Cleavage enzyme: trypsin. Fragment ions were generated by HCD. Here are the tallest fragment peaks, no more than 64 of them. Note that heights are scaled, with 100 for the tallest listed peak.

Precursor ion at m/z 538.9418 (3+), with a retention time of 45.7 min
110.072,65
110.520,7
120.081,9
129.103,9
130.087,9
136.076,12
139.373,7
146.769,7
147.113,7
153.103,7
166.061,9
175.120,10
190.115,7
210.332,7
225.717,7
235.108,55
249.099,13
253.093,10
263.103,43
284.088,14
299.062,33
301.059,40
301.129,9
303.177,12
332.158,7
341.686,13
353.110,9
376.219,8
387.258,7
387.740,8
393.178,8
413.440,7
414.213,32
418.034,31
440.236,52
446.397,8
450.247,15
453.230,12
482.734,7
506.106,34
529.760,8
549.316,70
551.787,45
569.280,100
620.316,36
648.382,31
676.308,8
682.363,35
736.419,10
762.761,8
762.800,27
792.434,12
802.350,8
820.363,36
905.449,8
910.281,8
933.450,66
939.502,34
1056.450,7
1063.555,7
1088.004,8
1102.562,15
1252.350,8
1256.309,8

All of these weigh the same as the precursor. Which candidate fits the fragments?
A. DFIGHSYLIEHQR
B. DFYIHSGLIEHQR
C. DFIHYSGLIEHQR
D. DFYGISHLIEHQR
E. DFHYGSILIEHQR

Answer: C
The b and y ion matches total 10 for A, 11 for B, 14 for C, 9 for D and 9 for E.

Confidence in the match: 99%
Ion assignments:
* 110.072 = imm H
* 120.081 = imm F
* 136.076 = imm Y
* 175.120 = y1
* 235.108 = a2
* 263.103 = b2
* 301.129 = int HY
* 303.177 = y2
* 341.686 = y5^2
* 414.213 = int IHY
* 440.236 = y3
* 551.787 = y9^2
* 569.280 = y4
* 620.316 = y10^2
* 676.308 = b5
* 682.363 = y5
* 802.350 = b7-H2O
* 820.363 = b7
* 905.449 = a8
* 933.450 = b8
* 939.502 = y8
* 1102.562 = y9